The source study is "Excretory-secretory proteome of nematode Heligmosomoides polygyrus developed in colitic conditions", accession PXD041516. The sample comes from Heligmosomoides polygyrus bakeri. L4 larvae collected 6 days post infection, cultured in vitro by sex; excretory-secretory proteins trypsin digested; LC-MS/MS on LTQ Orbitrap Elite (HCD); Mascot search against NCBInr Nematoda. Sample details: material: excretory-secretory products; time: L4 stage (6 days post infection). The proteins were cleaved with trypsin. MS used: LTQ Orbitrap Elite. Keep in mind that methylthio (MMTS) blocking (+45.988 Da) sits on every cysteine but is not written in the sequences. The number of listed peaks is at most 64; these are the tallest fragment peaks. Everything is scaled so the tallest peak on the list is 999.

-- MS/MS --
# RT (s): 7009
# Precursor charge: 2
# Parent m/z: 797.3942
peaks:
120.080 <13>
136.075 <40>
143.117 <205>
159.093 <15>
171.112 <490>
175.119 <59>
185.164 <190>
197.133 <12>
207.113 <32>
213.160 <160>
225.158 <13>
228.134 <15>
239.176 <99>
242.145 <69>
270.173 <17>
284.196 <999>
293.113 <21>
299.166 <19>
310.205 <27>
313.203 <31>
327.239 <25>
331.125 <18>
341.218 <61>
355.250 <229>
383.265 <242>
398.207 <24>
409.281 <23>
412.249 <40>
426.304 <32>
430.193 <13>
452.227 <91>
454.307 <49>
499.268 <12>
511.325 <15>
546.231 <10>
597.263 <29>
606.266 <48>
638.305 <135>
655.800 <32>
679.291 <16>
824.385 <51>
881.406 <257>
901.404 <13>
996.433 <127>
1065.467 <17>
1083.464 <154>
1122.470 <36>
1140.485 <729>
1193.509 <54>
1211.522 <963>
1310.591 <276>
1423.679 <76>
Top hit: AVLVAGSDGWWNYR, probability 0.99
Modified residues: none
Formula: C74H104N20O20
Bonds covered: 11 of 13
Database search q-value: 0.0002
Termini: one end was not made by the enzyme
Stretches of unproven order: A1-V2, N12-Y13
Peak annotations: imm Y 136.075, a2 143.117, imm W 159.093, b2 171.112, y1 175.119, internal-VL-CO 185.164, internal-VL 213.160, internal-VAG 228.134, b3 284.196, internal-AGSD 331.125, internal-LVAG 341.218, b4 383.265, a5 426.304, y3 452.227, b5 454.307, b6 511.325, y10-H2O++ 597.263, y10++ 606.266, y4 638.305, y11++ 655.800, y5 824.385, y6 881.406, y7 996.433, y8 1083.464, y9-H2O 1122.470, y9 1140.485, y10-H2O 1193.509, y10 1211.522, y11 1310.591, y12 1423.679